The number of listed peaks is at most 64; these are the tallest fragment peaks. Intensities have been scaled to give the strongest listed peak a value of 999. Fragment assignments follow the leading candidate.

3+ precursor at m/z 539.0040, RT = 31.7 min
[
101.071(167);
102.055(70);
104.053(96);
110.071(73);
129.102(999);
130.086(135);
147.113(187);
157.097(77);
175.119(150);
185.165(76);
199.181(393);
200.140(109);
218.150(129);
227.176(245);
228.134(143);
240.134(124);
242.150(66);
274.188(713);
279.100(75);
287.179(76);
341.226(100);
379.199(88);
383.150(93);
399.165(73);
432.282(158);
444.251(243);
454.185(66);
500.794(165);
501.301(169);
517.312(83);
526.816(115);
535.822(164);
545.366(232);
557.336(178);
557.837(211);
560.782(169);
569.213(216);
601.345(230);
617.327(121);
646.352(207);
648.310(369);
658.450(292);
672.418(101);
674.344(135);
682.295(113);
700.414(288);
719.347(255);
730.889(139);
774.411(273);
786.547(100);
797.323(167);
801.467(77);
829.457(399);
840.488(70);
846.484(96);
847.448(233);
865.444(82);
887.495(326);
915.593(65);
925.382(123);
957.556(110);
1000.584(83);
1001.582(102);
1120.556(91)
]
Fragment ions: 147.113 is y1 +K | 218.150 is y2 +A | 432.282 is y4 +TL | 545.366 is y5 +I | 658.450 is y6 +L | 786.547 is y7 +K | 915.593 is y8 +E | 341.226 is b3 +ALR | 601.345 is b5 +PY | 700.414 is b6 +V | 829.457 is b7 +E | 957.556 is b8 +K | 535.822 is b9++ +L | 129.102 is y1-H2O | 130.086 is y1-NH3 | 200.140 is y2-H2O | 526.816 is b9-H2O++ | 672.418 is a6 | 801.467 is a7 | 617.327 is internal PYVEK | 102.055 is E immonium
What it could be:
  ALRPYVEKLITLAK	99%
Error: +2.0 ppm | Protein: Large ribosomal subunit protein bL17 (rplQ, B2UL54) | Location: 43-56 | Taxon: Akkermansia muciniphila | Neutral mass: 1613.990 Da | Order taken from the database: A1-R3, P4-Y5, T11-L12

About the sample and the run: The sample derives from Akkermansia muciniphila ATCC BAA-835. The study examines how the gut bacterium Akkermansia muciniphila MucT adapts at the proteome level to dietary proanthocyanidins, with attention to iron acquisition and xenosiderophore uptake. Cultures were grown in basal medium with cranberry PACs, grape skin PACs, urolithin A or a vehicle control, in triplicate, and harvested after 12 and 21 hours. Enzymatic digestion was performed using trypsin. The peptide ions were fragmented by HCD; the mass spectrometer was Orbitrap Exploris 480.